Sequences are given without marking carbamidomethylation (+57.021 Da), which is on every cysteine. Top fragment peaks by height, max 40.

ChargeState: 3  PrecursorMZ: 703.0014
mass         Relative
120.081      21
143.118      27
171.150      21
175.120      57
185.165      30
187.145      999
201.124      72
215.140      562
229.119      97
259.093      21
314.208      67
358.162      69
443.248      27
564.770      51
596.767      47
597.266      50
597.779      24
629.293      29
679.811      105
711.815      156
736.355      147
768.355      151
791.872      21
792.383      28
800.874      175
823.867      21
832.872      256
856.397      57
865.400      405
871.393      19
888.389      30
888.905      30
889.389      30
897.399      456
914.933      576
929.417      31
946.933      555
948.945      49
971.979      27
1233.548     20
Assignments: y1 175.120; y8++ 596.767; y10++ 711.815; y11++ 768.355; y12++ 832.872; y13++ 897.399; y14++ 946.933; b2 215.140; b3 314.208; b4 443.248; y8-CH4SO++ 564.770; y10-CH4SO++ 679.811; y11-CH4SO++ 736.355; y12-CH4SO++ 800.874; y12-H2O++ 823.867; y13-CH4SO++ 865.400; y13-H2O++ 888.389; y14-CH4SO++ 914.933; a2 187.145; internal-VE-CO 201.124; internal-VE 229.119; internal-EE 259.093; internal-VEE 358.162; y8++ isotope 597.266
Putative peptide: TLVEEITEEQYYM(ox)MRR [possible, 50%]; else TLVEEITEEQYYMM(ox)RR [unlikely, 35%]
These differ only in where the modification sits.
From protein: Protein THEMIS (THEMIS, Q8N1K5)

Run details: Biological source: Homo sapiens. enzyme=trypsin. Method used for fragmentation: HCD.